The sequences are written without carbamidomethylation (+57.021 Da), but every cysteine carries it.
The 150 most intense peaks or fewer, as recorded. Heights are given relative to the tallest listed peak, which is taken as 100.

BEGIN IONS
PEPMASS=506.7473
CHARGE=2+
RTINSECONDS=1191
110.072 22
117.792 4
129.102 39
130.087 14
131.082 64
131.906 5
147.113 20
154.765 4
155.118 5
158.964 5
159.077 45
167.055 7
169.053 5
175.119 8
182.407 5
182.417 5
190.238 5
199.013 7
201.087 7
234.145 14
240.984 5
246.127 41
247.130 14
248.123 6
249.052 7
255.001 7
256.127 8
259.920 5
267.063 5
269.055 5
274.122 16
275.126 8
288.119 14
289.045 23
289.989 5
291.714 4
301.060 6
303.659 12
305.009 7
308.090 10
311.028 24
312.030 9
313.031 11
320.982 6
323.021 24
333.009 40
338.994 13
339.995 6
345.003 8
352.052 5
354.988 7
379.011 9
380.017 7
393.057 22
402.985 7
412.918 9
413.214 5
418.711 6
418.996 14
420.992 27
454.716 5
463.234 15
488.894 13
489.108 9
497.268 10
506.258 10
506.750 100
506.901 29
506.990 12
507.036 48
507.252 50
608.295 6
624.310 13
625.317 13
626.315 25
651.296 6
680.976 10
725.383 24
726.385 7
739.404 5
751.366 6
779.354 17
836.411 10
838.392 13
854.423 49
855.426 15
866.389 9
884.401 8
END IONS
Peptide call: SAEVELQSK with a sodium ion in place of a proton (+21.982 Da); the site is not settled
ID confidence: 90%
Source protein: Plectin (Plec, Q9QXS1)
Location: 1718-1726
Fragment assignments: 129.102 y1-H2O, 130.087 y1-NH3, 131.082 a2, 147.113 y1, 159.077 b2, 234.145 y2, 288.119 b3, 418.711 y7-H2O^2+, 463.234 y8^2+, 506.750 precursor^2+, 626.315 y5, 651.296 b6, 725.383 y6, 726.385 y6 isotope, 779.354 b7, 836.411 y7-H2O, 838.392 a8, 854.423 y7, 855.426 y7 isotope, 866.389 b8

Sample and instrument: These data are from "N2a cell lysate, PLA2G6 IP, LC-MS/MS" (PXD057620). Sample: Mus musculus. The study asks how the Parkinson's disease gene PLA2G6 maintains ER-mitochondria contacts. To find its binding partners, PLA2G6 was immunoprecipitated from mouse N2a neuroblastoma cell lysates, with an IgG pull-down as negative control, and the bound proteins were identified by LC-MS/MS. Conditions of this sample: strain: N2a; material: cell lysate; treatment: PLA2G6 antibody pull-down; medium: DMEM with 10% fetal bovine serum; extract: co-immunoprecipitation, in-gel trypsin digest. The protein sample was treated with trypsin for digestion. Acquisition details: instrument Q Exactive, fragmentation HCD.